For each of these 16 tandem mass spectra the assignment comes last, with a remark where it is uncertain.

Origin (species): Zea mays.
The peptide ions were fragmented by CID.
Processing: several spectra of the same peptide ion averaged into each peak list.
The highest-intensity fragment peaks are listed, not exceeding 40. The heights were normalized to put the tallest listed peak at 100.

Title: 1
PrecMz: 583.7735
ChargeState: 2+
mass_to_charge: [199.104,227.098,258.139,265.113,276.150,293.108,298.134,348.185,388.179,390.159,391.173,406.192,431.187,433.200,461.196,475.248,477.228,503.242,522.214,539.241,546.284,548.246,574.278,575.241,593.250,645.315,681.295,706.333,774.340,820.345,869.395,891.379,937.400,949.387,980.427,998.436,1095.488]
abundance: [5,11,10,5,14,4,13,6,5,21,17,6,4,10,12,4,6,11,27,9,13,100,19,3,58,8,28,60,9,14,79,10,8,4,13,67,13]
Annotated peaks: 276.150 = y2 +EK, 391.173 = y3 +D, 522.214 = y4 +M, 593.250 = y5 +A, 706.333 = y6 +L, 869.395 = y7 +Y, 998.436 = y8 +E, 1095.488 = y9 +P, 548.246 = y9++, 298.134 = b3 +APE, 461.196 = b4 +Y, 574.278 = b5 +L, 645.315 = b6 +A, 891.379 = b8 +MD, 258.139 = y2-H2O, 980.427 = y8-H2O, 539.241 = y9-H2O++, 433.200 = a4, 546.284 = a5, 199.104 = PE-CO internal, 227.098 = PE internal, 265.113 = EY-CO internal, 293.108 = EY internal, 348.185 = YLA internal, 388.179 = EYL-H2O internal, 390.159 = PEY internal, 406.192 = EYL internal, 431.187 = LAMD internal, 477.228 = EYLA internal, 503.242 = PEYL internal
Putative IDs:
1. APEYLAMDEK (99%)
PTMs: none; Elemental formula: C51H79N11O18S; Monoisotopic mass: 1165.5325 Da

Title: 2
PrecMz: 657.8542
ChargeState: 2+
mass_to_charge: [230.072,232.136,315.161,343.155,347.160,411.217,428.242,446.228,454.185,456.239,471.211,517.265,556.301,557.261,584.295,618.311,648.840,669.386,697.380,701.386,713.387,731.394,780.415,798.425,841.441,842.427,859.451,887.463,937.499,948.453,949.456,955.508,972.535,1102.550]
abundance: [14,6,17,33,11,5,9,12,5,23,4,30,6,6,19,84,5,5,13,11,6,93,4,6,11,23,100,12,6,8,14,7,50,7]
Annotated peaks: 232.136 = y2 +GR, 347.160 = y3 +D, 446.228 = y4 +V, 517.265 = y5 +A, 618.311 = y6 +T, 731.394 = y7 +L, 859.451 = y8 +Q, 972.535 = y9 +L, 230.072 = b3 +DGG, 343.155 = b4 +L, 456.239 = b5 +L, 584.295 = b6 +Q, 697.380 = b7 +L, 798.425 = b8 +T, 713.387 = y7-H2O, 841.441 = y8-H2O, 842.427 = y8-NH3, 955.508 = y9-NH3, 780.415 = b8-H2O, 315.161 = a4, 428.242 = a5, 556.301 = a6, 669.386 = a7, 648.840 = precursor-H2O++
Putative IDs:
1. DGGLLQLTAVDGR (99%)
PTMs: none; Elemental formula: C55H95N17O20; Monoisotopic mass: 1313.6939 Da

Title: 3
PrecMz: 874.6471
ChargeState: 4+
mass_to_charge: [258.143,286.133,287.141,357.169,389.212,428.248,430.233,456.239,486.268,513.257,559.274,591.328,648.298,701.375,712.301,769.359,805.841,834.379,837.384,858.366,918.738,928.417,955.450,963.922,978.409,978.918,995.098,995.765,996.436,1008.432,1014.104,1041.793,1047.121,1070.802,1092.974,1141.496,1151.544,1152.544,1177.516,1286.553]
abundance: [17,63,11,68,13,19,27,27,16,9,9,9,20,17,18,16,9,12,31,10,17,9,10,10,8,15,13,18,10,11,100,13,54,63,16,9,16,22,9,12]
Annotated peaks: 648.298 = y5, 834.379 = y6 +W, 1008.432 = y8 +SS, 1286.553 = y10 +FM, 712.301 = y11++ +H, 978.409 = y16++, 1177.516 = y20++, 995.098 = y25+++, 1014.104 = y26+++ +G, 1047.121 = y27+++ +V, 1070.802 = y28+++ +A, 286.133 = b3 +DGL, 357.169 = b4 +A, 456.239 = b5 +V, 513.257 = b6 +G, 258.143 = a3, 428.248 = a5, 287.141 = b3 isotope, 978.918 = y16++ isotope
Putative IDs:
1. DGLAVGC[Carbamidomethyl]AFNHAVLDGTSTWHFMSSWAELC[Carbamidomethyl]R (90%)
PTMs: carbamidomethylation on C7 and carbamidomethylation on C30; Elemental formula: C153H223N43O46S3; Monoisotopic mass: 3494.5595 Da

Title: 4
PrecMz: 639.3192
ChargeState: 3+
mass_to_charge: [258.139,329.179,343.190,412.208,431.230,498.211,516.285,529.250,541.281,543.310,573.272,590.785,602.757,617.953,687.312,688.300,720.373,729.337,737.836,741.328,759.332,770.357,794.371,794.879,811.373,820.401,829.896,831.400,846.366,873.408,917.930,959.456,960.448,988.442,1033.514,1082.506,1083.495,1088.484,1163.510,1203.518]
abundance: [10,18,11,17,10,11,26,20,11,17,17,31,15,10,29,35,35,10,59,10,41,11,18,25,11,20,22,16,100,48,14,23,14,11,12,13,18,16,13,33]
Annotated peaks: 573.272 = y5, 688.300 = y6 +D, 759.332 = y7 +A, 846.366 = y8 +S, 959.456 = y9 +I, 1088.484 = y10 +E, 1203.518 = y11 +D, 687.312 = y13++ +GI, 737.836 = y14++ +T, 794.371 = y15++ +L, 829.896 = y16++ +A, 873.408 = y17++ +S, 258.139 = b3 +AVS, 329.179 = b4 +A, 543.310 = b6 +LT, 741.328 = y7-H2O, 729.337 = y14-NH3++, 343.190 = ALTG internal, 794.879 = y15++ isotope, 960.448 = y9 isotope
Putative IDs:
1. AVSALTGIDEISADMASHK (99%)
PTMs: none; Elemental formula: C80H134N22O30S; Monoisotopic mass: 1914.9357 Da

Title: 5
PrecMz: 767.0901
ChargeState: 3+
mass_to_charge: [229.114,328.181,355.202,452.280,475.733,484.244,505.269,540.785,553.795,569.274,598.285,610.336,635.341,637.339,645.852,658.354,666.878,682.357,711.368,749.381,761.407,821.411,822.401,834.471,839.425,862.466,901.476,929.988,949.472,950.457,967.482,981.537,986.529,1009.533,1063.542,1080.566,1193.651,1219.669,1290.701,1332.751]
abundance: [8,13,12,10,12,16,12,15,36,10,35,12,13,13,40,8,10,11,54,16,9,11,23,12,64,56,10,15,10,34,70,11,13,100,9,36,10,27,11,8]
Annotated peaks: 355.202 = y3 +HAK, 484.244 = y4 +E, 598.285 = y5 +N, 711.368 = y6 +L, 839.425 = y7 +Q, 967.482 = y8 +Q, 1080.566 = y9 +L, 540.785 = y9++, 1193.651 = y10 +L, 1290.701 = y11 +P, 645.852 = y11++, 901.476 = y16++, 929.988 = y17++ +G, 986.529 = y18++ +L, 229.114 = b2 +DL, 328.181 = b3 +V, 635.341 = b6 +LGH, 749.381 = b8 +GG, 862.466 = b9 +L, 1009.533 = b10 +F, 505.269 = b10++, 553.795 = b11++ +P, 1219.669 = b12 +L, 610.336 = b12++, 1332.751 = b13 +L, 666.878 = b13++, 821.411 = y7-H2O, 822.401 = y7-NH3, 949.472 = y8-H2O, 950.457 = y8-NH3, 475.733 = y8-NH3++, 1063.542 = y9-NH3, 637.339 = y11-NH3++, 834.471 = a9, 981.537 = a10, 761.407 = precursor-NH3+++, 452.280 = PLLQ internal
Putative IDs:
1. DLVLGHGGLFPLLQQLNEHAK (99%)
PTMs: none; Elemental formula: C105H167N29O29; Monoisotopic mass: 2298.2485 Da

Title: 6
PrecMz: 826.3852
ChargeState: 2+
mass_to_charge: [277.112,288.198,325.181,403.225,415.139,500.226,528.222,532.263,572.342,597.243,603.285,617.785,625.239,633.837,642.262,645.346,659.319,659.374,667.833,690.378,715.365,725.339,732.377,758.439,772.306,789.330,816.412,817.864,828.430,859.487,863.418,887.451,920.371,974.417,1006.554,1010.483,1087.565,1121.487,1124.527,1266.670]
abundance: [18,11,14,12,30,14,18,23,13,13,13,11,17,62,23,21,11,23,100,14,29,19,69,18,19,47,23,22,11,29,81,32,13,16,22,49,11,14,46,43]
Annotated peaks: 288.198 = y2 +LR, 403.225 = y3 +D, 532.263 = y4 +E, 645.346 = y5 +L, 732.377 = y6 +S, 863.418 = y7 +M, 1010.483 = y8 +F, 1124.527 = y9 +N, 667.833 = y11++ +PL, 725.339 = y12++ +D, 415.139 = b4, 528.222 = b5 +L, 642.262 = b6 +N, 789.330 = b7 +F, 920.371 = b8 +M, 659.319 = y11-NH3++, 625.239 = b6-NH3, 772.306 = b7-NH3, 500.226 = a5, 817.864 = precursor-NH3++, 325.181 = PLN internal, 603.285 = PLNFM internal
Putative IDs:
1. DSDPLNFMSLEDLR (99%)
PTMs: none; Elemental formula: C70H110N18O26S; Monoisotopic mass: 1650.7559 Da

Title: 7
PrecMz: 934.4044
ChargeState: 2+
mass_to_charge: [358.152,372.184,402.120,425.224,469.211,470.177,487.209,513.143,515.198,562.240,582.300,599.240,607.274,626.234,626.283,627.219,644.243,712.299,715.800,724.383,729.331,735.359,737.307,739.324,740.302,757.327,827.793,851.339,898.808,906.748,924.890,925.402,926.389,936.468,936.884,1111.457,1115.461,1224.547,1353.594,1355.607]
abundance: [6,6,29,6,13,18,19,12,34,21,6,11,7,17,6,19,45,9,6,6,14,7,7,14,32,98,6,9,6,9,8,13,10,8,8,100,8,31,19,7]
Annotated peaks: 737.307 = y6, 851.339 = y7 +N, 1111.457 = y9 +PY, 1224.547 = y10 +L, 1353.594 = y11 +E, 402.120 = b4, 515.198 = b5 +I, 644.243 = b6 +E, 757.327 = b7 +L, 626.234 = b6-H2O, 627.219 = b6-NH3, 739.324 = b7-H2O, 740.302 = b7-NH3, 487.209 = a5, 729.331 = a7, 925.402 = precursor-H2O++, 358.152 = DIE internal
Putative IDs:
1. DGNDIELPYNMENSEK (90%)
PTMs: none; Elemental formula: C77H118N20O32S; Monoisotopic mass: 1866.7942 Da

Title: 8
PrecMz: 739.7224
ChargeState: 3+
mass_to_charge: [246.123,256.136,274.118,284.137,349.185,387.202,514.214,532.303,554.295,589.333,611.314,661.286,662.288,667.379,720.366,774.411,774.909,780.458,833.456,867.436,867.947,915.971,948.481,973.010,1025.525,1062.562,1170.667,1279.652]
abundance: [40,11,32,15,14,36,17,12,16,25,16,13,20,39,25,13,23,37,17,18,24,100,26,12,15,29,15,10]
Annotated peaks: 554.295 = y4, 667.379 = y5 +L, 780.458 = y6 +L, 1170.667 = y10, 774.411 = y13++ +TEF, 867.436 = y14++ +W, 915.971 = y15++ +P, 274.118 = b2 +C[Carbamidomethyl]L, 387.202 = b3 +I, 246.123 = a2, 256.136 = PW-CO internal, 284.137 = PW internal, 514.214 = PWTE internal, 661.286 = PWTEF internal, 774.909 = y13++ isotope, 867.947 = y14++ isotope
Putative IDs:
1. C[Carbamidomethyl]LIPWTEFGGLYLLEIHR (90%)
PTMs: carbamidomethylation on C1; Elemental formula: C105H157N25O26S; Monoisotopic mass: 2216.1452 Da

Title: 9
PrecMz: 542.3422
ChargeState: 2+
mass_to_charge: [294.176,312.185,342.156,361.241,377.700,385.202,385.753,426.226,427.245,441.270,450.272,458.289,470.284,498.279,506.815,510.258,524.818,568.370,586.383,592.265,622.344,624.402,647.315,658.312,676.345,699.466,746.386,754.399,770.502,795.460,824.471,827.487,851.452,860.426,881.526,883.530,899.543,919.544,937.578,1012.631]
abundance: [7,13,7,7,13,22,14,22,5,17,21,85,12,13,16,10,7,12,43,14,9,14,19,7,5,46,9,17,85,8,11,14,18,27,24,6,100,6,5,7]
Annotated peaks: 361.241 = y3 +TLK, 458.289 = y4 +P, 586.383 = y5 +K, 699.466 = y6 +L, 770.502 = y7 +A, 385.753 = y7++, 899.543 = y8 +E, 450.272 = y8++, 1012.631 = y9 +L, 506.815 = y9++, 385.202 = b4, 498.279 = b5 +L, 824.471 = b8 +KPT, 441.270 = y4-NH3, 568.370 = y5-H2O, 881.526 = y8-H2O, 919.544 = b9-H2O, 470.284 = a5, 294.176 = PTL-H2O internal, 312.185 = PTL internal, 427.245 = LEAL internal
Putative IDs:
1. ALEALKPTLK (99%)
PTMs: none; Elemental formula: C50H90N12O14; Monoisotopic mass: 1082.6699 Da

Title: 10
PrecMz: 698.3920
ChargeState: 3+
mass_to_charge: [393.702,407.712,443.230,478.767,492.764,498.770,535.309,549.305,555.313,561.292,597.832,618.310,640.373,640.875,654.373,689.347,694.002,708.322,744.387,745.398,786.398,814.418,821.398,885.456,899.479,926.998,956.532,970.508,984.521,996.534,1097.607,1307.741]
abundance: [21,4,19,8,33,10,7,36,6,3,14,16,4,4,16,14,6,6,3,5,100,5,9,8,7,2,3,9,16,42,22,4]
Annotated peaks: 561.292 = y5, 618.310 = y6 +G, 689.347 = y7 +A, 786.398 = y8 +P, 393.702 = y8++, 899.479 = y9 +L, 996.534 = y10 +P, 498.770 = y10++, 555.313 = y11++ +L, 814.418 = b8, 407.712 = b8++, 885.456 = b9 +A, 443.230 = b9++, 984.521 = b10 +V, 492.764 = b10++, 1097.607 = b11 +L, 549.305 = b11++, 597.832 = b12++ +P, 1307.741 = b13 +L, 654.373 = b13++, 956.532 = a10
Putative IDs:
1. AAVLNHHAAVLPLPAGADLSR (90%)
PTMs: none; Elemental formula: C93H153N29O26; Monoisotopic mass: 2092.1542 Da

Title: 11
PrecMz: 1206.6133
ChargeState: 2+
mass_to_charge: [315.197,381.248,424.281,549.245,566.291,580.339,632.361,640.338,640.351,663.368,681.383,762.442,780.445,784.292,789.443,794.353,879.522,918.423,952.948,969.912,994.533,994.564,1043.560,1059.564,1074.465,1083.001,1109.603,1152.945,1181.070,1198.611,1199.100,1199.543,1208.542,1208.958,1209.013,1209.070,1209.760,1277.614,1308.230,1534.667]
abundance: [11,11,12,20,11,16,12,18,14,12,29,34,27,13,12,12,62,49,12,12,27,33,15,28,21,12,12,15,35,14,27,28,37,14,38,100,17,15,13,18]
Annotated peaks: 640.338 = y7, 918.423 = y9 +YD, 580.339 = b7, 681.383 = b8 +T, 780.445 = b9 +V, 879.522 = b10 +V, 994.564 = b11 +N[Deamidated], 566.291 = y6-NH3, 663.368 = b8-H2O, 762.442 = b9-H2O, 1277.614 = b13-NH3, 381.248 = PIGI internal
Putative IDs:
1. APIGIGATVVN[Deamidated]NWTVYDGPGPNAK (55%)
2. APIGIGATVVNN[Deamidated]WTVYDGPGPNAK (35%)

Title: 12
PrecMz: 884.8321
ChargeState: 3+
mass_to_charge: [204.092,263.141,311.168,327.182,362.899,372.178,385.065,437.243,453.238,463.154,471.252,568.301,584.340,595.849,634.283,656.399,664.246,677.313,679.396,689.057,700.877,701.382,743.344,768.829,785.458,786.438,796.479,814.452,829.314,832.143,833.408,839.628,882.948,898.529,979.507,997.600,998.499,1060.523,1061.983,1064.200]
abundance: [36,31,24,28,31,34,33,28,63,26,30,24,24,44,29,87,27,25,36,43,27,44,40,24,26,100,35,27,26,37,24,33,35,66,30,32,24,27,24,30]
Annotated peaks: 656.399 = y6, 785.458 = y7 +E, 898.529 = y8 +L, 997.600 = y9 +V, 700.877 = y14++, 372.178 = b4, 471.252 = b5 +V, 584.340 = b6 +L, 796.479 = b8 +IV, 453.238 = b5-H2O, 679.396 = b7-H2O, 701.382 = y14++ isotope
Putative IDs:
1. AAQTVLIVEDLVTSGASVLETVAPLR (90%)
PTMs: none; Elemental formula: C117H202N30O39; Monoisotopic mass: 2651.4745 Da

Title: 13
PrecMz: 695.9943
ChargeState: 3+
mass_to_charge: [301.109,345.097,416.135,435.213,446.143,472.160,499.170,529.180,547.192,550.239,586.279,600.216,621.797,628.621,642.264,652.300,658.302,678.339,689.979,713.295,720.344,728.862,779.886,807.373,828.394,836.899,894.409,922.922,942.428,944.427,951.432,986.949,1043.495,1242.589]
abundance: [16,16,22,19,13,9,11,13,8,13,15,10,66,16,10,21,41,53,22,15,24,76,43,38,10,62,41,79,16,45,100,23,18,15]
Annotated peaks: 435.213 = y4, 550.239 = y5 +D, 720.344 = y7 +GI, 807.373 = y8 +S, 944.427 = y9 +H, 1043.495 = y10 +V, 586.279 = y11++ +Q, 1242.589 = y12 +A, 621.797 = y12++, 678.339 = y13++ +I, 728.862 = y14++ +T, 836.899 = y16++ +DT, 894.409 = y17++ +D, 922.922 = y18++ +G, 951.432 = y19++ +G, 986.949 = y20++ +A, 658.302 = y20+++, 529.180 = b6, 942.428 = y19-H2O++, 689.979 = precursor-H2O+++, 301.109 = AGGD internal, 345.097 = GGDD internal
Putative IDs:
1. [Acetyl]-AAGGDDTTIAQVHSGIDSSNK (99%)
PTMs: acetylation on the N-terminus; Elemental formula: C84H136N26O36; Monoisotopic mass: 2084.9611 Da

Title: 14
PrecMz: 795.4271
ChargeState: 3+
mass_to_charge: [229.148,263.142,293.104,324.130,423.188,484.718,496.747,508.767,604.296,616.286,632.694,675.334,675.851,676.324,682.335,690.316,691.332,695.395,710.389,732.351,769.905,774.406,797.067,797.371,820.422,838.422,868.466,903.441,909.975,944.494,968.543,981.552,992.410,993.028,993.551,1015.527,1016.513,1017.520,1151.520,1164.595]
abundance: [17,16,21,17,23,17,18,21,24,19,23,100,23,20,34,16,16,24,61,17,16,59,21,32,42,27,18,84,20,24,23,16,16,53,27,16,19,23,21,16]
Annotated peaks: 604.296 = y5, 675.334 = y6 +A, 774.406 = y7 +V, 903.441 = y8 +E, 1016.513 = y9 +I, 508.767 = y9++, 710.389 = b7, 981.552 = b10 +SLA, 1164.595 = b12-H2O, 1017.520 = y9 isotope
Putative IDs:
1. DALTPLVSLANSSVIEVAEQATR (90%)
PTMs: none; Elemental formula: C102H174N28O37; Monoisotopic mass: 2383.2595 Da

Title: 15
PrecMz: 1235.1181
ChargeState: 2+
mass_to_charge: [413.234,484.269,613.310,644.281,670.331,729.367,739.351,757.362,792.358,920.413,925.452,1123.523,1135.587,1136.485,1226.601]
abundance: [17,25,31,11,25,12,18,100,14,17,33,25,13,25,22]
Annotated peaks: 792.358 = y7, 920.413 = y9 +GA, 1136.485 = y11 +SE, 413.234 = b4, 484.269 = b5 +A, 613.310 = b6 +E, 670.331 = b7 +G, 757.362 = b8 +S, 925.452 = b10 +PA, 1135.587 = b12 +PI, 739.351 = b8-H2O, 729.367 = a8
Putative IDs:
1. DAILAEGSPAPIVVSEGANTMDVGR (90%)
PTMs: none; Elemental formula: C104H173N29O38S; Monoisotopic mass: 2468.2217 Da

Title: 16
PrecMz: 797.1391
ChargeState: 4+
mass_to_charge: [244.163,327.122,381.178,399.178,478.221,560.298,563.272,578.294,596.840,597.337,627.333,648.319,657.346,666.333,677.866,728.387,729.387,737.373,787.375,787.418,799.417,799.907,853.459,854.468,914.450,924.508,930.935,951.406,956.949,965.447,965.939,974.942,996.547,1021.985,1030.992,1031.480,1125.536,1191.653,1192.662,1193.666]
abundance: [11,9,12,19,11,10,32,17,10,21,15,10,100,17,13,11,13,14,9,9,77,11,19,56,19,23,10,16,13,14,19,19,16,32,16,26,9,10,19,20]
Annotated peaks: 560.298 = y5, 657.346 = y6 +P, 728.387 = y7 +A, 799.417 = y8 +A, 914.450 = y9 +D, 1125.536 = y11 +PN, 563.272 = y11++, 956.949 = y19++, 787.375 = b15++, 930.935 = b18++ +ASE, 1030.992 = b20++ +SI, 965.447 = b19-H2O++, 965.939 = b19-NH3++, 1021.985 = b20-H2O++, 327.122 = PND internal, 1031.480 = b20++ isotope
Putative IDs:
1. ALTSEPHIGETHVNSASESIPNDAAPPTQSK (90%)
PTMs: none; Elemental formula: C134H213N39O51; Monoisotopic mass: 3184.5273 Da